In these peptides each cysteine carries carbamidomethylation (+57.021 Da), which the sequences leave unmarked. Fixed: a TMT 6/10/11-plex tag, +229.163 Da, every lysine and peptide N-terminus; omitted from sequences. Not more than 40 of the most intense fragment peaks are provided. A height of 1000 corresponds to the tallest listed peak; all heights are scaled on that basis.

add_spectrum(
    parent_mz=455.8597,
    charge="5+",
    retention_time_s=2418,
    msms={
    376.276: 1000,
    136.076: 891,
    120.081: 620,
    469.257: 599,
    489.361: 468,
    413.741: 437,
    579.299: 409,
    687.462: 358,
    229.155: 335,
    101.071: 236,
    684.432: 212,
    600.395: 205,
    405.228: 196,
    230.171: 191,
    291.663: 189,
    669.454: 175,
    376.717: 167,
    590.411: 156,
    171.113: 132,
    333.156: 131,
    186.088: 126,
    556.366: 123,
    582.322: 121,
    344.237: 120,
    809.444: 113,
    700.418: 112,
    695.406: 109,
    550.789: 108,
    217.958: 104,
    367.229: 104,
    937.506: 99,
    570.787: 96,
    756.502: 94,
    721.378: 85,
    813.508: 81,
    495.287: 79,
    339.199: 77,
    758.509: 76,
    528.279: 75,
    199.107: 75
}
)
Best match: HQSLGGQYGVQGFPTIK
Reliability: high
Alternatives: none
Modified residues: only the fixed ones; Molecular formula: C98[13C]8H165N25[15N]2O28; Theoretical neutral mass: 2274.2526 Da; Precursor error: +4.2 ppm; Explained intensity: 80%; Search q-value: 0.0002; Protein match: Protein disulfide-isomerase A6 (Pdia6, Q63081); Taxon: Rattus norvegicus; Precursor neutral mass: 2274.262 Da
Fragment annotation:
- y1, 376.28
- imm. Y, 136.08
- imm. F, 120.08
- b7^2, 469.26
- y2, 489.36
- b9^2, 579.30
- y4, 687.46
- imm. Q, 101.07
- b6^2, 405.23
- whole tag, 230.17
- b3^2, 291.66
- y4-H2O, 669.45
- b5^2, 376.72
- y3, 590.41
- internal LG, 171.11
- internal QGF, 333.16
- internal GQ, 186.09
- b3, 582.32
- y4^2, 344.24
- b6, 809.44
- b4, 695.41
- b8^2, 550.79
- b1, 367.23
- b7, 937.51
- b9-NH3^2, 570.79
- b12^2, 721.38
- b2, 495.29
- b4-H2O^2, 339.20
- internal PT, 199.11

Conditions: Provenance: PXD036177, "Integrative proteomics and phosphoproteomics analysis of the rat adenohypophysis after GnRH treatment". The sample material stems from Rattus norvegicus. Sample details: material: adenohypophysis; multiplexed conditions: negative control and GnRH (gonadorelin) treated. Proteins were digested with trypsin. Acquisition: HCD on Q Exactive HF.